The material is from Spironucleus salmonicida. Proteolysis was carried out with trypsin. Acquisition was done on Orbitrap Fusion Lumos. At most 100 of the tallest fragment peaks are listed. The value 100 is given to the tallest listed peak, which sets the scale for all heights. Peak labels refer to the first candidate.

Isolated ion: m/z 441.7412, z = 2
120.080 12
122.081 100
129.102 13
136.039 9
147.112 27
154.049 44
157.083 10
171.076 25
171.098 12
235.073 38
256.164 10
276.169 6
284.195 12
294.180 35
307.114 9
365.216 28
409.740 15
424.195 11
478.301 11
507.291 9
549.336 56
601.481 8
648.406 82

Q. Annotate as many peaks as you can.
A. 120.080 immonium F, 129.102 y1-H2O, 147.112 y1, 171.076 b2-CH4SO, 235.073 b2, 256.164 int ALA, 276.169 y2-H2O, 284.195 int VAL, 294.180 y2, 365.216 y3, 409.740 precursor-CH4SO^2+, 478.301 y4, 549.336 y5, 648.406 y6

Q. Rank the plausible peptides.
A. {"SM(ox)VALAFK": "99%"}

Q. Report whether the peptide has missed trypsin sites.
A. None.